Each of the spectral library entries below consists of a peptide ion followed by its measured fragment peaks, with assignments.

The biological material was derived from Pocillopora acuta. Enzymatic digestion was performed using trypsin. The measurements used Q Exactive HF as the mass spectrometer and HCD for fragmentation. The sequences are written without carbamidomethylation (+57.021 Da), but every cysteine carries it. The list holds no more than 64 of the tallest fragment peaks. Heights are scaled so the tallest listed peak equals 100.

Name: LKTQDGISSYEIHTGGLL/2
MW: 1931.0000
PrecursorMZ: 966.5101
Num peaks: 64
136.076 84 Imm-Y
147.112 38
175.119 53
228.134 26 int. GGL
230.115 29
242.186 64 b2
244.166 24
258.146 26 int. GIS
343.234 30 b3
350.148 25
466.243 40
478.208 32
494.238 33
579.332 25 y6-H2O
586.322 44 b5
597.338 100 y6
623.277 47
695.331 26
710.430 30 y7
737.374 25
751.338 34
755.406 24
756.426 29 b7
787.395 28 b14++
787.889 30
819.383 26
836.425 27
844.421 33 b16++
845.402 27
864.427 38
874.458 70
901.466 25 y17-NH3++
902.451 42
938.454 88
939.443 55
941.505 46
948.466 53
953.618 36
954.426 45
957.481 52
977.493 32
1005.504 52
1029.510 28
1067.510 76
1069.502 24
1078.519 34
1089.562 40 y10
1127.561 27
1176.592 91 y11
1180.588 41
1191.589 35
1192.576 28
1222.578 27 b11
1290.639 34
1308.652 54
1320.638 24
1335.673 33 b12
1346.691 47 y13
1354.632 34
1433.714 24
1437.695 54
1461.730 37 y14
1472.724 28 b13
1690.829 39 y16
Est. probability: 0.99

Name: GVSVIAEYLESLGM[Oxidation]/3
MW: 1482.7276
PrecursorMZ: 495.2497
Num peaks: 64
104.071 18
104.107 8
105.070 4
120.081 9
122.081 16
129.102 100 a2
131.070 5
133.086 76
136.076 54 Imm-Y
143.106 5
144.080 6
147.114 4
151.111 4
157.097 31 b2
159.076 36 y2-CH4SO
159.113 21 int. VS-CO
166.053 50 y1
173.129 5
175.096 4
177.112 27
185.128 6 int. IA
185.164 4
187.107 14 int. VS
195.121 5
201.086 8 int. AE
205.063 5 y2-H2O
215.139 4 int. LE-CO
223.075 75 y2
226.119 9 b3-H2O
243.133 8 int. LE
244.129 8 b3
249.158 6 int. YL-CO
251.067 30
277.153 4 int. YL
283.174 5
300.189 6 int. SVI
304.097 14
304.140 8
312.155 12 int. LES-H2O
314.169 8 int. IAE
325.185 8 b4-H2O
327.197 5
330.165 8 int. LES
336.158 15 y3
343.196 4 b4
353.217 5
364.147 9 int. AEY
369.175 8
371.230 9 int. SVIA
406.191 6
415.251 4
423.190 10 y4
458.252 5
460.281 4
476.262 14
477.285 10
478.292 35
482.258 6
500.268 4
539.280 5
552.228 5 y5
645.322 5
663.330 4
743.433 6
Est. probability: 0.99

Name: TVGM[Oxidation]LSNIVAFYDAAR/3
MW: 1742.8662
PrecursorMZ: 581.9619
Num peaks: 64
120.081 100 Imm-F
129.102 48
130.086 13
136.076 23 Imm-Y
143.117 6
147.113 22
159.091 6
171.148 7
173.128 21 a2
175.119 19 y1
183.149 13
185.165 9
187.144 19
191.118 20
199.180 7
200.139 6
201.123 20 b2
211.144 12
215.139 12
219.113 12
228.135 8
233.165 29
235.107 8
243.133 8
245.112 11
251.068 23
260.197 17
261.158 12
272.172 9
276.134 10
301.113 17
304.111 6
316.149 7
317.192 12 y3
342.166 46
350.135 6 int. YDA
371.240 7
385.254 10
414.197 8
432.220 10 y4
500.284 16
515.333 10
527.305 9
532.249 14
534.295 6
587.356 39
595.281 18 y5
627.362 7
652.392 19
683.893 10
686.342 7
719.338 13 b7
742.353 23 y6
746.384 35
765.478 11
772.392 6
813.388 44 y7
832.424 14 b8
901.534 33
912.452 10 y8
916.517 7
992.610 10
1048.579 6
1049.565 7
Est. probability: 0.99

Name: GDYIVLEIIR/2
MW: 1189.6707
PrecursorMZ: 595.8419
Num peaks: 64
84.045 8 Imm-E-H2O
84.081 16
86.097 100 Imm-L/I
87.056 4
101.071 6
102.055 8 Imm-E
104.054 4
104.071 4
110.072 18
120.081 59
122.081 5
129.102 23
130.086 8
136.076 66 Imm-Y
143.118 7
147.113 12
157.133 15
159.077 5
159.092 4
171.113 5
173.128 9
175.119 19 y1
177.103 3
183.150 3
185.129 6
185.165 7 int. IV-CO
187.145 3
197.129 4
199.180 4 int. II-CO
201.123 7
205.098 4
208.870 4
213.160 6 int. IV
215.140 4 int. LE-CO
219.150 5
227.176 3 int. II
233.166 4
243.133 3 int. LE
249.160 8 int. YI-CO
251.068 10
251.151 3
252.169 4
272.172 3
277.156 5 int. YI
288.202 4 y2
290.114 3
303.213 4
336.118 22 b3
352.165 6
384.205 3
401.285 7 y3
403.196 6
421.206 3 a4
449.202 5 b4
503.334 7
530.331 11 y4
621.375 4
643.414 30 y5
734.463 6
740.408 3
742.483 51 y6
833.528 4
855.568 12 y7
969.514 4
Est. probability: 0.99